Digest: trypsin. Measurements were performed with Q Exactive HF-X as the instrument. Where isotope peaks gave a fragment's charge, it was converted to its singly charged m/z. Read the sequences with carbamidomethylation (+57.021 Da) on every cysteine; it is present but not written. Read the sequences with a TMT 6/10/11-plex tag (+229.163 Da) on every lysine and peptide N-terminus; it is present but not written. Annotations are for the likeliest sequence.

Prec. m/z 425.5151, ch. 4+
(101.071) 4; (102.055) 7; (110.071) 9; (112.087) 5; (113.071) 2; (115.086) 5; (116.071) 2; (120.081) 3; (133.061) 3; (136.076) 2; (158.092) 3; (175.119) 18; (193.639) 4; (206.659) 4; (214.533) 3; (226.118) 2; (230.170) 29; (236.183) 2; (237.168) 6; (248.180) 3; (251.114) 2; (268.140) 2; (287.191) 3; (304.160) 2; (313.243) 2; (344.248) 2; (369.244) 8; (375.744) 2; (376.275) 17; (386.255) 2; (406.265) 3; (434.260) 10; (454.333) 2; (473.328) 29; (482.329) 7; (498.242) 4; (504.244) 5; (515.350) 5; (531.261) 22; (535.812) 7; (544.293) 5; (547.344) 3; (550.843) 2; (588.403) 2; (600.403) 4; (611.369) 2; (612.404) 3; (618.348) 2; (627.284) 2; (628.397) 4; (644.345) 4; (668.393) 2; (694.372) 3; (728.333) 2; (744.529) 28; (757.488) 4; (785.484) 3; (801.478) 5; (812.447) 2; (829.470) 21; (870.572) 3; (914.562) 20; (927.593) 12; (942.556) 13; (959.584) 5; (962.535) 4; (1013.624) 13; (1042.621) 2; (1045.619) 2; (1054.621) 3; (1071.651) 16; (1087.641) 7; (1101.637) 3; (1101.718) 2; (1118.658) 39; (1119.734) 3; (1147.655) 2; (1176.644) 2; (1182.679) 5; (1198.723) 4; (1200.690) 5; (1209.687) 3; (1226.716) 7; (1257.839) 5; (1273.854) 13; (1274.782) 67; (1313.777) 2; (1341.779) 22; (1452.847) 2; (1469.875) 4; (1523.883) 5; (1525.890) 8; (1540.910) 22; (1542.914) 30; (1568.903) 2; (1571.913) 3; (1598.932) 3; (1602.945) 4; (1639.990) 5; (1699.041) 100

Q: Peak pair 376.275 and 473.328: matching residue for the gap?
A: With a residue mass of 97.053, proline (P) matches the gap of 97.053.

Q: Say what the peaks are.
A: precursor 1699.041, whole tag 230.170, y2 473.328, b6 829.470, a7 914.562, y1 376.275, y8 1071.651, b7 942.556, y6 927.593, imm(E) 102.055, b9 1226.716, b8^2+ 535.812, b2-NH3 482.329, y2^2+ 237.168, imm(R-NH3) 112.087, a6 801.478, y9-H2O 1182.679, y9 1200.690, a3 600.403, b3 628.397, b1^2+ 193.639, imm(Q) 101.071, a9 1198.723, y4 757.488, b9-NH3 1209.687, y5 870.572, y8-NH3 1054.621, y3-NH3 612.404, b6-NH3 812.447, b4-NH3 668.393, y10 1313.777, b3-NH3 611.369

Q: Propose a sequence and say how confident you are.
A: RLEGSGLQRPK (confident)